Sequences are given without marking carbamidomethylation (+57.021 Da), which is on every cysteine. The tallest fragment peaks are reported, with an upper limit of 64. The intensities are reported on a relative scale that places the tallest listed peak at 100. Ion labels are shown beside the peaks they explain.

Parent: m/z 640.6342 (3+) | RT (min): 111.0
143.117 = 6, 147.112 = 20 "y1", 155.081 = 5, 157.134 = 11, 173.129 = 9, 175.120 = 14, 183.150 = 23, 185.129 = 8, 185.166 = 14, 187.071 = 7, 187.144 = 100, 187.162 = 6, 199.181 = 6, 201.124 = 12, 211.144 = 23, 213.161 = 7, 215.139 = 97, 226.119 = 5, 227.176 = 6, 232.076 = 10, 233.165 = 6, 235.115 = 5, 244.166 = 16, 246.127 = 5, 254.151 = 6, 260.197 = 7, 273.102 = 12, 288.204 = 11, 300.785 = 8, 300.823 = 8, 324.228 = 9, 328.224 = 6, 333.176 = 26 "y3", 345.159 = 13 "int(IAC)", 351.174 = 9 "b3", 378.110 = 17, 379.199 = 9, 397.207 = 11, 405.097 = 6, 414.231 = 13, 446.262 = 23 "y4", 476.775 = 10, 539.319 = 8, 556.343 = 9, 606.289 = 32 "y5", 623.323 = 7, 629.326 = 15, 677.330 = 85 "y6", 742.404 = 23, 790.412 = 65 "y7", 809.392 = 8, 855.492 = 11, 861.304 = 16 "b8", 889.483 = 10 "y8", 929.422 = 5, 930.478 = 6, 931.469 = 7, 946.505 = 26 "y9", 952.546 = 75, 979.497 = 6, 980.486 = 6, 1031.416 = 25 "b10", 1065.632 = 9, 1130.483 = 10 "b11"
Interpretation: VNHALSEGLGVIACIGEK, carrying an iron(III) ion in place of three protons (+52.911 Da) at an undetermined site (probable)

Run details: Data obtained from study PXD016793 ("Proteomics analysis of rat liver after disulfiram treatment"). Material from Rattus norvegicus was analysed. Experimental condition: strain: Sprague-Dawley; material: liver; treatment: none (standard diet alone); dose: 0 mg/kg body weight; medium: standard diet; time: 12 weeks. Digestion was done with trypsin. Fragmentation was carried out by HCD, with Q Exactive as the instrument.